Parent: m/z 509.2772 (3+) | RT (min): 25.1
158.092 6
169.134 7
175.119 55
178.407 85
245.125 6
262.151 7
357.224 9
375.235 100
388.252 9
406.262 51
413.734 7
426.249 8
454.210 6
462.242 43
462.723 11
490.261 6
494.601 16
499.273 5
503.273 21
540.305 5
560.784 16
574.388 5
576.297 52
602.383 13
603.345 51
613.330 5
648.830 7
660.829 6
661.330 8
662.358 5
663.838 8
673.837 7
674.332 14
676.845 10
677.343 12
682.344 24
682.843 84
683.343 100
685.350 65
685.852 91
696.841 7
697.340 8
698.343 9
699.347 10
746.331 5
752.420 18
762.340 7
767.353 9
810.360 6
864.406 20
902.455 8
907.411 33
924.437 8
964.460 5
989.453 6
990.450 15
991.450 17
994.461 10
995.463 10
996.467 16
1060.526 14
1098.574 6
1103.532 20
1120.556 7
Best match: (tmtpro)-TPVPSDIDISR, carrying a sodium ion in place of a proton (+21.982 Da) at an undetermined site - 90%
Protein match: C-1-tetrahydrofolate synthase, cytoplasmic (MTHFD1, P11586)
Residues: 314-324
Species: Homo sapiens
Peak annotations: y1-NH3 (158.092), y1 (175.119), y2-NH3 (245.125), y2 (262.151), y3-H2O (357.224), y3 (375.235), b1 (406.262), y8-NH3++ (454.210), y8++ (462.723), y4 (490.261), precursor-H2O+++ (503.273), y10++ (560.784), a3 (574.388), b3 (602.383), y5 (603.345), y7-NH3 (810.360), y8-NH3 (907.411), y8 (924.437), y10-NH3 (1103.532), y10 (1120.556)

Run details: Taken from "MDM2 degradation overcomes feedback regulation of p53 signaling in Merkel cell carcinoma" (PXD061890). The analysed material came from Homo sapiens. The peptides result from digestion with trypsin. Fragmentation was carried out by HCD, with Orbitrap Fusion Lumos as the instrument.